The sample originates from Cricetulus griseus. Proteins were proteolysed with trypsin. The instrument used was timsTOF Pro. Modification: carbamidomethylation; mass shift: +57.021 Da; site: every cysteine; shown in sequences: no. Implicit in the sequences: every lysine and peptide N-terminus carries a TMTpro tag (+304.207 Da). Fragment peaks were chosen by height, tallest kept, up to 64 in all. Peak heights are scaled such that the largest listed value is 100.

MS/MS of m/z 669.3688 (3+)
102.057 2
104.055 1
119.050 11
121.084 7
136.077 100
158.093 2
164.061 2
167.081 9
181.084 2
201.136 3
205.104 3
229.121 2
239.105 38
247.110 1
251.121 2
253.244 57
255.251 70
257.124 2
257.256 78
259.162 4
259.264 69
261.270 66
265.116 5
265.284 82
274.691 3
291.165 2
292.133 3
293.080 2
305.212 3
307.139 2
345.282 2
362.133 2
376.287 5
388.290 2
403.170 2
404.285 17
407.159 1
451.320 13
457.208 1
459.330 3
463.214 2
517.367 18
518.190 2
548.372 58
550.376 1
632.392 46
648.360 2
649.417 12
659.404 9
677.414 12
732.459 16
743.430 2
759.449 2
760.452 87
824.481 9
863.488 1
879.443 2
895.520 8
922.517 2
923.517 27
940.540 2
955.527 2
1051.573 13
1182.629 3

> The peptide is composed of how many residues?
Number of residues: 11.

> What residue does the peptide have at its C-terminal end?
K = lysine.

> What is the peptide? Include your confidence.
#1 VLDQYQMFEPK	99%

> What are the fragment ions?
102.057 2 n/a
104.055 1 immonium M
119.050 11 n/a
121.084 7 n/a
136.077 100 immonium Y
158.093 2 n/a
164.061 2 n/a
167.081 9 n/a
181.084 2 n/a
201.136 3 n/a
205.104 3 n/a
229.121 2 n/a
239.105 38 n/a
247.110 1 n/a
251.121 2 n/a
253.244 57 n/a
255.251 70 n/a
257.124 2 n/a
257.256 78 n/a
259.162 4 n/a
259.264 69 n/a
261.270 66 n/a
265.116 5 n/a
265.284 82 n/a
274.691 3 y2^2
291.165 2 n/a
292.133 3 n/a
293.080 2 n/a
305.212 3 tag ion
307.139 2 n/a
345.282 2 n/a
362.133 2 n/a
376.287 5 a1
388.290 2 n/a
403.170 2 n/a
404.285 17 b1
407.159 1 internal-DQY
451.320 13 y1
457.208 1 n/a
459.330 3 n/a
463.214 2 n/a
517.367 18 b2
518.190 2 n/a
548.372 58 y2
550.376 1 n/a
632.392 46 b3
648.360 2 n/a
649.417 12 n/a
659.404 9 y3-H2O
677.414 12 y3
732.459 16 a4
743.430 2 b4-NH3
759.449 2 n/a
760.452 87 b4
824.481 9 y4
863.488 1 n/a
879.443 2 n/a
895.520 8 a5
922.517 2 n/a
923.517 27 b5
940.540 2 n/a
955.527 2 y5
1051.573 13 b6
1182.629 3 b7